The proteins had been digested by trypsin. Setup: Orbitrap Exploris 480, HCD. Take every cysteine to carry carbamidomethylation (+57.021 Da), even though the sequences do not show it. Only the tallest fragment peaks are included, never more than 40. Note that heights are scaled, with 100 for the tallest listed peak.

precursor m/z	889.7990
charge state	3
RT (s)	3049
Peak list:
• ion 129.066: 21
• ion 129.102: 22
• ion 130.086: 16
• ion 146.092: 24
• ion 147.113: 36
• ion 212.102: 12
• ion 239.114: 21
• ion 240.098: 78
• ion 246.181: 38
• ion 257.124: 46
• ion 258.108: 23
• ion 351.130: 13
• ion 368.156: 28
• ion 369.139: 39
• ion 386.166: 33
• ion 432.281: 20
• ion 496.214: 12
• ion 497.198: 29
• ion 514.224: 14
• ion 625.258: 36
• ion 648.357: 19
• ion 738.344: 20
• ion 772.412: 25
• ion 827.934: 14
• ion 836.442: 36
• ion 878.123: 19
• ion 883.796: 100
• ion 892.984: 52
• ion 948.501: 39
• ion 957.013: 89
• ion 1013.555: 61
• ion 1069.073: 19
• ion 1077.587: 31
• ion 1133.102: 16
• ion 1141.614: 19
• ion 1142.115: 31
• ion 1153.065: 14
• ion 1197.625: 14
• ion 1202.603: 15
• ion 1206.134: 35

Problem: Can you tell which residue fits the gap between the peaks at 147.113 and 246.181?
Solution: The interval measures 99.068 and matches valine (V), residue mass 99.068.

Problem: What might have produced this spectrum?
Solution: QQEQQIQLQQQQQRQVSESVVK
Confidence: 0.99
Runners-up: none close

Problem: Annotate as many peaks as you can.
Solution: 883.796 (parent-18^3+); 957.013 (y(16)^2+); 240.098 (b(2)-17); 1013.555 (y(17)^2+); 892.984 (y(15)^2+); 257.124 (b(2)); 948.501 (y(16)-17^2+); 369.139 (b(3)-17); 246.181 (y(2)); 836.442 (y(14)^2+); 147.113 (y(1)); 625.258 (b(5)-17); 1206.134 (y(20)^2+); 386.166 (b(3)); 1077.587 (y(18)^2+); 1142.115 (y(19)^2+ isotope); 497.198 (b(4)-17); 368.156 (b(3)-18); 772.412 (y(13)^2+); 258.108 (QE internal); 129.102 (y(1)-18); 239.114 (b(2)-18); 738.344 (b(6)-17); 432.281 (y(4)); 1069.073 (y(18)-17^2+); 648.357 (y(6)); 1141.614 (y(19)^2+); 130.086 (y(1)-17); 1133.102 (y(19)-17^2+); 1202.603 (b(20)-18^2+); 1197.625 (y(20)-17^2+); 514.224 (b(4)); 1153.065 (b(19)-18^2+); 827.934 (y(14)-17^2+); 496.214 (b(4)-18)

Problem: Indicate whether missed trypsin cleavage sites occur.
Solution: 1, after R14.

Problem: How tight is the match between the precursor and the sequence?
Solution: The deviation from the calculated m/z of 889.7985 is +0.6 ppm.

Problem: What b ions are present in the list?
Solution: b2, b3 and b4.

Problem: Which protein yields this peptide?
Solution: LOW QUALITY PROTEIN: GRB10-interacting GYF protein 2-like (LOC113495531, A0A7E5VP23), residues 1299 to 1320 (not unique: other genes encoding it, 1).